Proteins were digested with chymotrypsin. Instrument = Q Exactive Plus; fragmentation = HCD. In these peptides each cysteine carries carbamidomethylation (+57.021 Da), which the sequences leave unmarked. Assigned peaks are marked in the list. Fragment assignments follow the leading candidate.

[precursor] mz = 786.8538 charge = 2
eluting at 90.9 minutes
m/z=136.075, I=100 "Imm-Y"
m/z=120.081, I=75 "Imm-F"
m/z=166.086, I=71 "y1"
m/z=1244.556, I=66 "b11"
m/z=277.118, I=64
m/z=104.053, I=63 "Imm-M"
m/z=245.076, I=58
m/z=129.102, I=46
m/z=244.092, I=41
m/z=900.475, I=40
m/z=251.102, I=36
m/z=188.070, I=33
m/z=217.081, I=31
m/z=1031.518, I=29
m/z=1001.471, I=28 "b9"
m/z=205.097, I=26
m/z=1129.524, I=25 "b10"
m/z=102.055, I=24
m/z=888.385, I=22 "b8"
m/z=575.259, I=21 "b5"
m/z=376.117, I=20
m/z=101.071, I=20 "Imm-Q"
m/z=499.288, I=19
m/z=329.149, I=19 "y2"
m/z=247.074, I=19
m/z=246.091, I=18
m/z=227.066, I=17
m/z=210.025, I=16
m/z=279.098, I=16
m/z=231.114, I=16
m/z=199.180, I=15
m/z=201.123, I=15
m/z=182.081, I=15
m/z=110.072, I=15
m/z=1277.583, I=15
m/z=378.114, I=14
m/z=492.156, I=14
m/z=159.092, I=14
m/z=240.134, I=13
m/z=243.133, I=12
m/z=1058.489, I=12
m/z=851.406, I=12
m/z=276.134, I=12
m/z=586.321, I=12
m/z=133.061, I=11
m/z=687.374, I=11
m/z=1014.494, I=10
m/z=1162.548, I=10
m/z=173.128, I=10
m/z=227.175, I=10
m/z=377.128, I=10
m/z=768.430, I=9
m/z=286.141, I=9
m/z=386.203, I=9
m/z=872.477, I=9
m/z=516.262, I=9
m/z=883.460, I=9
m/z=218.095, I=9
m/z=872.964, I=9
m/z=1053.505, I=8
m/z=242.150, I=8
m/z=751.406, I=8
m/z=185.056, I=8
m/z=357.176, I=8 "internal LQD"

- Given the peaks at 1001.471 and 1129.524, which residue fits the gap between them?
  That is a gap of 128.053, so it matches glutamine (Q) (residue mass 128.059).

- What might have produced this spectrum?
  1) ADTMRPDTLQDYF [99%]

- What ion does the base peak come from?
  The ion at m/z 136.075 is Imm-Y, corresponding to the immonium ion of tyrosine.

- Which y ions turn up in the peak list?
  y1 and y2.

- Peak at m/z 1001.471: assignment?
  Assignment for m/z 1001.471: b9, i.e. the first 9 residues (ADTMRPDTL), charge 1+.

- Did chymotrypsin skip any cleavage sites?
  Missed cleavages: 2; C-terminal to L9 and Y12.